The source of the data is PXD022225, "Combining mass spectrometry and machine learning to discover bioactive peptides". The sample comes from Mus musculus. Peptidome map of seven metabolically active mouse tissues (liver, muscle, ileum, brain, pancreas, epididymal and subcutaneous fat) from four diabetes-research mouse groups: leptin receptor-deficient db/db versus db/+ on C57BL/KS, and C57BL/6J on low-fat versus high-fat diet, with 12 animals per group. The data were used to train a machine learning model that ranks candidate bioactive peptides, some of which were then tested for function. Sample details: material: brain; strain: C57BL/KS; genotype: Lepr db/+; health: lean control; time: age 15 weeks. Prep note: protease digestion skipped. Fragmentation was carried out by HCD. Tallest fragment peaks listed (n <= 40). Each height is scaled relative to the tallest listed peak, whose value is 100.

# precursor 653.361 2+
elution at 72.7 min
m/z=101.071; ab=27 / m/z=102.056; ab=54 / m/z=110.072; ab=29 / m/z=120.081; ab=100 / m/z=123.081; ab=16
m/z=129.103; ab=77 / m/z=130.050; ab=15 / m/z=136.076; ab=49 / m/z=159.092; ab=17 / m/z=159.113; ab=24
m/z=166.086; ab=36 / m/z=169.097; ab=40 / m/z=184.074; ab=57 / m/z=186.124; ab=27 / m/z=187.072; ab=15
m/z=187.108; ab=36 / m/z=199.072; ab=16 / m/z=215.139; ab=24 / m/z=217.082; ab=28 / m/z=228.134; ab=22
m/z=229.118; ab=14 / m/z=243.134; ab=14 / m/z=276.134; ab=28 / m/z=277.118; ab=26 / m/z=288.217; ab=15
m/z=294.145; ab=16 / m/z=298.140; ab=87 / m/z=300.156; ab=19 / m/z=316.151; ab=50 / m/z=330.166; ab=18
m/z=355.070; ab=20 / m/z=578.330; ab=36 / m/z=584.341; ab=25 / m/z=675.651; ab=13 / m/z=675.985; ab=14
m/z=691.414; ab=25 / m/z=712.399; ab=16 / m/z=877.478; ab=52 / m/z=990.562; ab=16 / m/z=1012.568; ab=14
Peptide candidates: {"VSELGELGKVQF": "99%"}
Molecular formula: C59H96N14O19; Intensity explained: 69%; Cleavages seen: 7 of 11; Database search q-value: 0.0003; Source protein: V-type proton ATPase 116 kDa subunit a 1 (Atp6v0a1, Q9Z1G4); Protein's organism: Mus musculus; Order taken from the database: V1-S2, G5-E6, G8-V10
Annotation: 120.081 = F immonium, 298.140 = b3-H2O, 102.056 = E immonium, 877.478 = y8, 316.151 = b3, 169.097 = b2-H2O, 187.108 = b2, 578.330 = y5, 166.086 = y1, 276.134 = y2-H2O, 217.082 = int(SE), 101.071 = Q immonium, 186.124 = int(GK), 277.118 = y2-NH3, 691.414 = y6, 159.113 = a2, 215.139 = int(EL-CO), 228.134 = int(VQ), 300.156 = int(ELG), 330.166 = int(SEL), 199.072 = int(SE-H2O), 294.145 = y2, 990.562 = y9, 187.072 = int(GE), 1012.568 = b10, 243.134 = int(EL)